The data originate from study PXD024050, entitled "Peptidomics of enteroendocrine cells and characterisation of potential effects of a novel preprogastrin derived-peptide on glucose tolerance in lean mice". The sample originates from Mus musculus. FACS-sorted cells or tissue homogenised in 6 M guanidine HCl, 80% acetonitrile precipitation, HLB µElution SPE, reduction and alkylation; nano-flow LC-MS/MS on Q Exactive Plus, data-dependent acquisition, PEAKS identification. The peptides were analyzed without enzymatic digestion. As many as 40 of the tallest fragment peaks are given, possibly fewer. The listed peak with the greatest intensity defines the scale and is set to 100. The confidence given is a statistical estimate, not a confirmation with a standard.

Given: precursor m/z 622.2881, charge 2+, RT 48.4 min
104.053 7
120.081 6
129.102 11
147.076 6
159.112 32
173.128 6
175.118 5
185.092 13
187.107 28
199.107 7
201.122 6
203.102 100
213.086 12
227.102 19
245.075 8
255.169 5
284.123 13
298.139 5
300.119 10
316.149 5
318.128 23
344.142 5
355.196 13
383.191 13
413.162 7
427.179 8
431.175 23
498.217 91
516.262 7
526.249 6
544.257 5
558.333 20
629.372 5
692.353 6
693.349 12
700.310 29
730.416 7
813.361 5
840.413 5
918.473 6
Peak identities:
203.102: y2
498.217: PEGVD internal
159.112: a2
700.310: y7
187.107: b2
318.128: y3
431.175: b4
227.102: PE internal
185.092: y2-H2O
284.123: PEG internal
383.191: PEGV internal
213.086: DP internal
300.119: y3-H2O
245.075: ED internal
413.162: b4-H2O
516.262: a5
199.107: PE-CO internal
526.249: b5-H2O
544.257: b5
316.149: b3
298.139: b3-H2O
344.142: VED internal
First choice: SVEDLPEGVDPS, 99%
Modifications: none | Chemical formula: C52H82N12O23 | Monoisotopic mass: 1242.5616 Da | Precursor error: +0.1 ppm | Share of listed intensity explained: 77% | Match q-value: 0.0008 | Protein match: Villin-1 (Vil1, Q62468) | Protein positions: 776-787 | Organism: Mus musculus | Neutral mass: 1242.562 Da